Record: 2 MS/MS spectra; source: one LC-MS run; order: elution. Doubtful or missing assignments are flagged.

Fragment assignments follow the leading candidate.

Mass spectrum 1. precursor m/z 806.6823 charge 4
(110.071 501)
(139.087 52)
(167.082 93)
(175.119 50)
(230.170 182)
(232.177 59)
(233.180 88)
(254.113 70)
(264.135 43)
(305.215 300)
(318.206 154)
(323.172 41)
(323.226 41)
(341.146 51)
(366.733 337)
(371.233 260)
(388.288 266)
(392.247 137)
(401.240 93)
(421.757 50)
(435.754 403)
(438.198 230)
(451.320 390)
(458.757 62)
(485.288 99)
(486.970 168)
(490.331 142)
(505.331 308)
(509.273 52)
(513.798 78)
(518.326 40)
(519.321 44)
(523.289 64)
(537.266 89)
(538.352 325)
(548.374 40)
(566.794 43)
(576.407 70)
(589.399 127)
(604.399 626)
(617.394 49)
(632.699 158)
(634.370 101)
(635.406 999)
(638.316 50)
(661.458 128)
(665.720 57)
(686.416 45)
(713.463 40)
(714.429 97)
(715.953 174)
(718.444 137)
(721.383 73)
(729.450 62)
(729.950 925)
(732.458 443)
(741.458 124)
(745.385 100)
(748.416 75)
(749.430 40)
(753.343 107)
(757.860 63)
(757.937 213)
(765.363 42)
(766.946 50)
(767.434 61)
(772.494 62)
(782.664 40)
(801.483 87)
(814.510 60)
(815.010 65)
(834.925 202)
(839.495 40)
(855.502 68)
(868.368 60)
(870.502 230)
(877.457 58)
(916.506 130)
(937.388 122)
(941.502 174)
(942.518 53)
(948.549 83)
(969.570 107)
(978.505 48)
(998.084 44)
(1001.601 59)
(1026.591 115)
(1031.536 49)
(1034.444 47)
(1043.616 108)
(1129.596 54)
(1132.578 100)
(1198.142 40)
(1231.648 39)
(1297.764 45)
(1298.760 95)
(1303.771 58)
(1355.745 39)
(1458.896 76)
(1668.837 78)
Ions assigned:
* 451.32 = y1 +K[+304.2071]
* 548.37 = y2 +P
* 635.41 = y3 +S
* 318.21 = y3 2+
* 732.46 = y4 +P
* 366.73 = y4 2+
* 1001.60 = y7 +ATP
* 978.51 = b7
* 617.39 = y3-H2O
* 686.42 = b5-H3PO4
* 110.07 = imm(H)
* 305.22 = intact tag
Suggested sequence: [+304.2071]-GGLAT[+79.9663]PPHK[+304.2071]GAPTT[+79.9663]PAATPPSPK[+304.2071]
Probability: 25%
Alternatives: [+304.2071]-GGLATPPHK[+304.2071]GAPT[+79.9663]T[+79.9663]PAATPPSPK[+304.2071] 20%; [+304.2071]-GGLATPPHK[+304.2071]GAPTT[+79.9663]PAAT[+79.9663]PPSPK[+304.2071] 10%; [+304.2071]-GGLAT[+79.9663]PPHK[+304.2071]GAPT[+79.9663]TPAATPPSPK[+304.2071] 10%
The fragments leave the site open.
Measured neutral mass: 3222.700 Da

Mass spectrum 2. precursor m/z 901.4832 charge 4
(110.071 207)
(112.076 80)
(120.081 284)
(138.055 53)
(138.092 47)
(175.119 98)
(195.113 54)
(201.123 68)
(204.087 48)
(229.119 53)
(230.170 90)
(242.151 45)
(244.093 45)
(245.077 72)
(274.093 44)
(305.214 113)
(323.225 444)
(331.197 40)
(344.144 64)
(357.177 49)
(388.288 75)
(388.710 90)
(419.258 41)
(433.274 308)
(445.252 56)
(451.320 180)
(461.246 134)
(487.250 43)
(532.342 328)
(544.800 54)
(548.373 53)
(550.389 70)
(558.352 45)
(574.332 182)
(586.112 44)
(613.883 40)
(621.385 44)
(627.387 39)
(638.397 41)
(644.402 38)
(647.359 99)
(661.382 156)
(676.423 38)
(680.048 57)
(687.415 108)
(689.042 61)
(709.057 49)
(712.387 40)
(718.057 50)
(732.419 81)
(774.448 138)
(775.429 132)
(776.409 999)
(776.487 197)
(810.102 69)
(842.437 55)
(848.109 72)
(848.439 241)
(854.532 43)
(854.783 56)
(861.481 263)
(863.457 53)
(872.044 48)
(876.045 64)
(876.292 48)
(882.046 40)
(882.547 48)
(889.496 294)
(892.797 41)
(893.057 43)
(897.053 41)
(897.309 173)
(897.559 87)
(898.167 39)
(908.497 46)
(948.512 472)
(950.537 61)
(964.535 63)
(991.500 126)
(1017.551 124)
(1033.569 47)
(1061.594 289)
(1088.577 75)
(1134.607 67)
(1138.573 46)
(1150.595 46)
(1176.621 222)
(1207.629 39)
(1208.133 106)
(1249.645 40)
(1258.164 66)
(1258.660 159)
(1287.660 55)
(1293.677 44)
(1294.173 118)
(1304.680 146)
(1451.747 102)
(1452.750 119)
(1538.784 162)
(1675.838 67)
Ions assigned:
* 451.32 = y1 +K[+304.2071]
* 550.39 = y2 +V
* 776.49 = y4 +PE
* 419.26 = b1 +[+304.2071]-N
* 532.34 = b2 +I
* 775.43 = b4 +DQ
* 991.50 = b6 +SE
* 1138.57 = b7 +F
* 120.08 = imm(F)
* 305.21 = intact tag
Suggested sequence: [+304.2071]-NIDQSEFEGFSFVNSEFLK[+304.2071]PEVK[+304.2071]
Probability: 90%
Modified residues: a TMTpro tag on the N-terminus, a TMTpro tag on K19 and a TMTpro tag on K23
Precursor error: -2.5 ppm
Bonds covered: 8 of 22
Protein's organism: Homo sapiens
Measured neutral mass: 3601.904 Da

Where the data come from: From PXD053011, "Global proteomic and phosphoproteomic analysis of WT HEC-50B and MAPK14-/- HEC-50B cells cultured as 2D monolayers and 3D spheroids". Sample source (organism): Homo sapiens. Sample details: strain: HEC-50B; material: cells; time: 12 days culture; extract: phosphopeptides (Fe-NTA enrichment); mixed conditions: wild type and MAPK14 knockout, 2D monolayer and 3D spheroid; fraction: 3. Proteins were proteolysed with trypsin. Fragment spectra were generated by HCD and measured on Orbitrap Exploris 480.